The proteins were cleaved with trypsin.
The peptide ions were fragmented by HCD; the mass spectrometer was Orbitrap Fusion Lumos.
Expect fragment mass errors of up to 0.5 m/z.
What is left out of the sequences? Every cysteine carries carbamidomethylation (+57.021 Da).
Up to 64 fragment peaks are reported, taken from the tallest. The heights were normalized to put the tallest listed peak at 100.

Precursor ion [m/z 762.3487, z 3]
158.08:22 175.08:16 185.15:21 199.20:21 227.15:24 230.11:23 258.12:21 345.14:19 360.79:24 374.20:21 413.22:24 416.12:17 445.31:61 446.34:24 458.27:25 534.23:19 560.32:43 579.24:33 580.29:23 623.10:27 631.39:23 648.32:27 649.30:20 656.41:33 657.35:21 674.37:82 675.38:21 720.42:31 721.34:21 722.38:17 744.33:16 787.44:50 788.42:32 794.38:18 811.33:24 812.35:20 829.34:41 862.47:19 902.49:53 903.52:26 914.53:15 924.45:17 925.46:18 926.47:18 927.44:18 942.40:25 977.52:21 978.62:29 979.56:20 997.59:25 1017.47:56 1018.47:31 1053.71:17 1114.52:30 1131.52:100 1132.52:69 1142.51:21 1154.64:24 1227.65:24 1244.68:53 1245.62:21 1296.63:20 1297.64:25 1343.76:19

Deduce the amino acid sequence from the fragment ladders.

The neutral mass is 2284.024 Da for the 3+ precursor at m/z 762.3487.

We read the y series from the C-terminus, starting from water plus a proton (19.018):
y1 175.08: +156.06 = R
y3 374.20: +199.12 = a gap consistent with A + K/Q
y4 445.31: +71.11 = A
y5 560.32: +115.01 = D
y6 674.37: +114.05 = N
y7 787.44: +113.07 = L/I
y8 902.49: +115.05 = D
y9 1017.47: +114.98 = D
y10 1131.52: +114.05 = N
y11 1244.68: +113.16 = L/I
y12 1343.76: +99.08 = V
From the end of the y ladder to the whole peptide (MH+): 941.27 = an unresolved gap

b ladder from the N-terminus, baseline proton = 1.007:
b ion 416.12: +415.11 = an unresolved gap
b ion 579.24: +163.12 = Y
b ion 829.34: +250.10 = a gap consistent with H + L/I, or S + Y
b ion 942.40: +113.06 = L/I
b ion 1154.64: +212.24 = a gap consistent with D + P, or L/I + V

So far the sequence reads [gap 415.11]Y[gap 250.10]LVLNDDLNDA[gap 199.12]R, with masses in place of the unread parts. Any L could be I.

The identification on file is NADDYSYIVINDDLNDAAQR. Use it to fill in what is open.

415.11: NADD, 415.134 by calculation
250.10: SY, 250.095 by calculation
199.12: AQ, 199.096 by calculation
Its calculated mass is 2284.024 Da, and the precursor gives 2284.024.

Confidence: 99%
Fragment assignments:
ion	m/z
y1	175.08
y3	374.20
y4	445.31
y5	560.32
y6	674.37
y7	787.44
y8	902.49
y9	1017.47
y10	1131.52
y11	1244.68
y11 2+	623.10
y12	1343.76
b4	416.12
b5	579.24
b7	829.34
b8	942.40
b10	1154.64
y16-H2O 2+	926.47
b6-H2O	648.32
b7-H2O	811.33
b8-H2O	924.45
b8-NH3	925.46
a2 or y1-NH3	158.08
y4 M+1	446.34
y6 M+1	675.38
y7 M+1	788.42
y8 M+1	903.52
y9 M+1	1018.47
y10 M+1	1132.52
y11 M+1	1245.62